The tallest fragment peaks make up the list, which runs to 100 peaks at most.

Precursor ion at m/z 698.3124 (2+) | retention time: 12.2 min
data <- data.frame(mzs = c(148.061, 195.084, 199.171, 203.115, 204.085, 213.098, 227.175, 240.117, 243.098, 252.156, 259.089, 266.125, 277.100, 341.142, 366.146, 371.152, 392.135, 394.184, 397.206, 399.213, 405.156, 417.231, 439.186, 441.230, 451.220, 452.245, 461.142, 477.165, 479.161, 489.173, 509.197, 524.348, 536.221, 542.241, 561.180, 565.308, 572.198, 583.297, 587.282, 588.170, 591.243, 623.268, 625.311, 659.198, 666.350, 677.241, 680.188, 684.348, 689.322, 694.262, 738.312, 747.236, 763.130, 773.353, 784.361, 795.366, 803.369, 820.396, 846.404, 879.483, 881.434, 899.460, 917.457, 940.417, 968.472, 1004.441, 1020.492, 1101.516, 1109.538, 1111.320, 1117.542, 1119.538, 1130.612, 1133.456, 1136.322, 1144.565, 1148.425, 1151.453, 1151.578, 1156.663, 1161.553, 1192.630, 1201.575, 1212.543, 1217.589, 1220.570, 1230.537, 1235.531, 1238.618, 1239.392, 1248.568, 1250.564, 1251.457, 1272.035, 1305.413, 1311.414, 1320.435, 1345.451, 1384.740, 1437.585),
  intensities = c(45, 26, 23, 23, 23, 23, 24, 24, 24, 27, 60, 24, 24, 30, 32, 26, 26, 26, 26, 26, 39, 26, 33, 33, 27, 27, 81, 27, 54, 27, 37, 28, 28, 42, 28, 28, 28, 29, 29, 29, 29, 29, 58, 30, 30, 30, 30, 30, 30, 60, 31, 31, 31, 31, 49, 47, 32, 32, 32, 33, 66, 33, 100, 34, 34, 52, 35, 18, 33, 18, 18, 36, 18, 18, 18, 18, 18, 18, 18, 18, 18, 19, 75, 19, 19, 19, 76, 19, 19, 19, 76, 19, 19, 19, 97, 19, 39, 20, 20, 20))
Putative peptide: ILGDTTTSGASDEE (prob. 99%)
Formula: C55H90N14O28
Mass error: +3.8 ppm
Explained intensity: 28%
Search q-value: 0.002
Protein match: Serine incorporator 3 (SERINC3, Q13530)
Protein positions: 373-386
Stretches of unproven order: G3-D4, S8-G9
Assigned peaks: 148.061 -> y1, 227.175 -> b2, 259.089 -> y2-H2O, 277.100 -> y2, 392.135 -> y3, 399.213 -> b4, 461.142 -> y4-H2O, 479.161 -> y4, 583.297 -> b6-H2O, 684.348 -> b7-H2O, 689.322 -> precursor-H2O^2, 694.262 -> y7, 846.404 -> b9, 899.460 -> b10-H2O, 917.457 -> b10, 1101.516 -> b12-H2O, 1119.538 -> b12, 1151.453 -> y12-H2O, 1220.570 -> a13, 1230.537 -> b13-H2O, 1248.568 -> b13

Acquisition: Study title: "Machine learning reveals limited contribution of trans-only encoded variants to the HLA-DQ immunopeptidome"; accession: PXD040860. Species sampled: Homo sapiens. Recorded for this sample: run type: fraction series; strain: IHW09031; material: HLA-homozygous B lymphoblastoid cells; medium: RPMI with 15% fetal bovine serum and sodium pyruvate; extract: HLA-DQ-bound peptides (SPVL3 antibody affinity eluate); fraction: RP-HPLC fraction 16. Prep note: protease digestion skipped. Instrument for these spectra: TripleTOF 5600.